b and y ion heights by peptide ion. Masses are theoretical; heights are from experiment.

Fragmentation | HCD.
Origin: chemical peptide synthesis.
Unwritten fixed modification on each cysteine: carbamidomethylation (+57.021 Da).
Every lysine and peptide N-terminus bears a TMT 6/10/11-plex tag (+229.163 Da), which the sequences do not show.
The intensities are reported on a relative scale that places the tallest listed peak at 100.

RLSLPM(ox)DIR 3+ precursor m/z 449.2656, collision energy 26
pic 288.203 / 100 "y_2"
pic 529.797 / 72 "b_7^2"
pic 175.119 / 7 "y_1"
pic 324.163 / 3 "y_5^2"
pic 350.239 / 3 "b_4^2"
pic 647.318 / 3 "y_5"
pic 293.697 / 2 "b_3^2"
pic 398.766 / 2 "b_5^2"
pic 586.339 / 2 "b_8^2"
pic 472.283 / 1 "b_6^2"
pic 699.471 / 1 "b_4"

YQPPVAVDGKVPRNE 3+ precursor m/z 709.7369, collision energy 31
pic 514.806 / 100 "y_7^2"
pic 521.292 / 20 "b_2"
pic 803.959 / 20 "y_13^2"
pic 572.320 / 19 "y_8^2"
pic 1099.599 / 18 "b_8"
pic 393.234 / 8 "b_1"
pic 806.977 / 5 "b_11^2"
pic 885.503 / 5 "b_6"
pic 984.572 / 4 "b_7"
pic 621.854 / 3 "y_9^2"
pic 755.433 / 3 "y_12^2"
pic 757.443 / 3 "b_10^2"
pic 814.466 / 3 "b_5"
pic 1143.632 / 3 "y_8"
pic 148.060 / 2 "y_1"
pic 657.372 / 2 "y_10^2"
pic 867.989 / 2 "y_14^2"
pic 1028.605 / 2 "y_7"
pic 618.345 / 1 "b_3"

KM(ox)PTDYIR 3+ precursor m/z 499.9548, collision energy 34
pic 524.299 / 100 "b_5^2"
pic 451.266 / 90 "y_3"
pic 175.119 / 72 "y_1"
pic 605.831 / 52 "b_6^2"
pic 294.218 / 24 "b_1^2"
pic 662.373 / 24 "b_7^2"
pic 764.394 / 21 "y_6"
pic 367.735 / 17 "b_2^2"
pic 566.293 / 10 "y_4"

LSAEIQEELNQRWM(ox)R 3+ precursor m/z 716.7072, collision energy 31
pic 630.366 / 100 "b_4"
pic 743.450 / 55 "b_5"
pic 175.119 / 44 "y_1"
pic 1000.551 / 32 "b_7"
pic 343.254 / 30 "b_1"
pic 987.501 / 28 "b_14^2"
pic 1129.594 / 28 "b_8"
pic 574.785 / 25 "y_8^2"
pic 510.264 / 23 "y_7^2"
pic 820.944 / 22 "b_12^2"
pic 903.434 / 15 "y_14^2"
pic 913.984 / 14 "b_13^2"
pic 501.323 / 13 "b_3"
pic 759.878 / 13 "y_11^2"
pic 430.286 / 9 "b_2"
pic 508.234 / 8 "y_3"
pic 1242.678 / 5 "b_9"
pic 396.700 / 4 "y_5^2"
pic 322.154 / 3 "y_2"
pic 792.393 / 3 "y_5"
pic 859.918 / 3 "y_13^2"
pic 332.671 / 2 "y_4^2"
pic 639.306 / 2 "y_9^2"
pic 1484.779 / 2 "b_11"

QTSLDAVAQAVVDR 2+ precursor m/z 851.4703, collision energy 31
pic 175.119 / 100 "y_1"
pic 774.419 / 97 "b_5"
pic 928.521 / 93 "y_9"
pic 358.229 / 58 "b_1"
pic 1344.712 / 50 "y_13"
pic 1527.822 / 39 "b_13"
pic 944.525 / 33 "b_7"
pic 845.457 / 29 "b_6"
pic 1243.664 / 22 "y_12"
pic 459.276 / 21 "b_2"
pic 546.308 / 20 "b_3"
pic 758.416 / 20 "y_7"
pic 1043.548 / 20 "y_10"
pic 1015.562 / 18 "b_8"
pic 659.393 / 16 "b_4"
pic 1143.621 / 14 "b_9"
pic 1214.658 / 14 "b_10"
pic 857.484 / 12 "y_8"
pic 1313.726 / 11 "b_11"
pic 1156.632 / 10 "y_11"
pic 559.320 / 9 "y_5"
pic 687.378 / 8 "y_6"
pic 389.214 / 7 "y_3"
pic 290.146 / 5 "y_2"
pic 488.283 / 5 "y_4"
pic 1412.795 / 5 "b_12"

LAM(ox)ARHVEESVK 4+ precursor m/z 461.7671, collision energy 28
pic 376.276 / 100 "y_1"
pic 457.241 / 41 "b_10^3"
pic 463.266 / 36 "b_6^2"
pic 385.216 / 32 "b_8^3"
pic 428.231 / 32 "b_9^3"
pic 685.358 / 26 "b_10^2"
pic 475.344 / 25 "y_2"
pic 577.321 / 23 "b_8^2"
pic 562.376 / 21 "y_3"
pic 641.842 / 20 "b_9^2"
pic 512.800 / 17 "b_7^2"
pic 691.419 / 9 "y_4"
pic 238.176 / 6 "y_2^2"
pic 394.736 / 4 "b_5^2"
pic 281.692 / 2 "y_3^2"
pic 309.180 / 2 "b_6^3"
pic 342.202 / 2 "b_7^3"

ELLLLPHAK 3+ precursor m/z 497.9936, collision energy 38
pic 585.381 / 100 "b_3"
pic 447.313 / 98 "y_2"
pic 698.465 / 82 "b_4"
pic 292.690 / 70 "y_3^2"
pic 341.216 / 38 "y_4^2"
pic 584.372 / 38 "y_3"
pic 681.424 / 37 "y_4"
pic 472.297 / 33 "b_2"
pic 376.276 / 32 "y_1"
pic 811.549 / 23 "b_5"
pic 359.213 / 12 "b_1"
pic 397.758 / 1 "y_5^2"
pic 523.334 / 1 "b_7^2"
pic 794.509 / 1 "y_5"

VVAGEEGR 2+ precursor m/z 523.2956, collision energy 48
pic 175.119 / 100 "y_1"
pic 232.140 / 95 "y_2"
pic 329.239 / 85 "b_1"
pic 428.307 / 50 "b_2"
pic 685.408 / 44 "b_5"
pic 499.344 / 41 "b_3"
pic 556.366 / 39 "b_4"
pic 361.183 / 35 "y_3"
pic 717.353 / 34 "y_7"
pic 618.284 / 28 "y_6"
pic 547.247 / 11 "y_5"

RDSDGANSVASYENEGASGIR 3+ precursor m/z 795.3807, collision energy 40
pic 352.182 / 100 "b_4^2"
pic 473.233 / 55 "b_7^2"
pic 175.119 / 47 "y_1"
pic 703.357 / 43 "b_4"
pic 803.401 / 41 "y_8"
pic 516.749 / 40 "b_8^2"
pic 560.315 / 38 "y_6"
pic 1253.576 / 31 "y_12"
pic 932.443 / 27 "y_9"
pic 1182.539 / 24 "y_11"
pic 251.153 / 23 "b_2^2"
pic 689.358 / 14 "y_7"
pic 1032.491 / 14 "b_8"
pic 1095.506 / 14 "y_10"
pic 566.283 / 12 "b_9^2"
pic 601.802 / 12 "b_10^2"
pic 945.459 / 12 "b_7"
pic 432.257 / 11 "y_4"
pic 416.212 / 10 "b_6^2"
pic 501.298 / 10 "b_2"
pic 831.416 / 10 "b_6"
pic 294.669 / 9 "b_3^2"
pic 760.379 / 8 "b_5"
pic 345.224 / 7 "y_3"
pic 380.693 / 7 "b_5^2"
pic 386.271 / 7 "b_1"
pic 588.330 / 6 "b_3"
pic 1681.778 / 5 "y_17"
pic 1352.644 / 4 "y_13"
pic 193.639 / 3 "b_1^2"
pic 288.203 / 3 "y_2"
pic 1131.559 / 3 "b_9"

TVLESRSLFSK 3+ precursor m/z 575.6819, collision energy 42
pic 463.308 / 100 "y_2"
pic 610.376 / 74 "y_3"
pic 527.316 / 71 "y_7^2"
pic 430.286 / 70 "b_2"
pic 672.413 / 69 "b_4"
pic 376.276 / 62 "y_1"
pic 543.370 / 62 "b_3"
pic 331.218 / 52 "b_1"
pic 810.492 / 25 "y_5"
pic 458.277 / 20 "b_6^2"
pic 723.460 / 15 "y_4"
pic 759.445 / 13 "b_5"
pic 648.380 / 8 "y_9^2"
pic 697.914 / 7 "y_10^2"
pic 501.793 / 4 "b_7^2"
pic 675.385 / 4 "b_10^2"
pic 483.800 / 3 "y_6^2"
pic 558.335 / 3 "b_8^2"
pic 591.838 / 3 "y_8^2"
pic 631.869 / 3 "b_9^2"

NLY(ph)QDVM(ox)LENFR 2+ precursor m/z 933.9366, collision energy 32
pic 943.412 / 100 "b_5"
pic 344.213 / 66 "b_1"
pic 924.461 / 52 "y_7"
pic 436.230 / 43 "y_3"
pic 1042.481 / 39 "b_6"
pic 457.297 / 33 "b_2"
pic 175.119 / 31 "y_1"
pic 700.327 / 18 "b_3"
pic 678.357 / 17 "y_5"
pic 565.273 / 16 "y_4"
pic 828.385 / 16 "b_4"
pic 322.187 / 13 "y_2"
pic 1189.516 / 13 "b_7"
pic 1039.488 / 10 "y_8"
pic 825.392 / 9 "y_6"
pic 1523.660 / 7 "y_11"
pic 1410.576 / 6 "y_10"
pic 1431.643 / 5 "b_9"
pic 1692.754 / 5 "b_11"
pic 1302.600 / 4 "b_8"

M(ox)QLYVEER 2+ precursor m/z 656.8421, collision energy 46
pic 175.119 / 100 "y_1"
pic 304.162 / 74 "y_2"
pic 505.264 / 13 "b_2"
pic 936.479 / 10 "y_7"
pic 532.273 / 9 "y_4"
pic 695.336 / 9 "y_5"
pic 618.348 / 8 "b_3"
pic 808.420 / 8 "y_6"
pic 433.204 / 7 "y_3"
pic 377.206 / 6 "b_1"
pic 781.412 / 4 "b_4"
pic 1009.523 / 3 "b_6"

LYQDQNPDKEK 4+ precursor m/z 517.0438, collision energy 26
pic 537.832 / 100 "y_5^2"
pic 594.853 / 37 "y_6^2"
pic 506.318 / 26 "b_2"
pic 358.890 / 16 "y_5^3"
pic 716.396 / 15 "y_8^2"
pic 658.882 / 13 "y_7^2"
pic 431.792 / 6 "y_3^2"
pic 489.305 / 5 "y_4^2"
pic 749.403 / 5 "b_4"
pic 634.376 / 4 "b_3"
pic 505.318 / 3 "y_2"
pic 520.619 / 3 "y_9^3"
pic 991.505 / 3 "b_6"
pic 376.276 / 2 "y_1"
pic 780.425 / 2 "y_9^2"
pic 780.925 / 2 "b_9^2"
pic 877.462 / 2 "b_5"
pic 396.904 / 1 "y_6^3"
pic 439.591 / 1 "y_7^3"

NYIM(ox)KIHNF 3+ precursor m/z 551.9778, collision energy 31
pic 562.831 / 100 "b_5^2"
pic 620.361 / 100 "b_3"
pic 619.373 / 95 "b_6^2"
pic 507.276 / 75 "b_2"
pic 417.188 / 44 "y_3"
pic 280.129 / 29 "y_2"
pic 687.902 / 22 "b_7^2"
pic 344.213 / 17 "b_1"
pic 166.086 / 13 "y_1"
pic 444.269 / 10 "y_5^2"
pic 530.272 / 5 "y_4"
pic 887.530 / 5 "y_5"
pic 767.396 / 3 "b_4"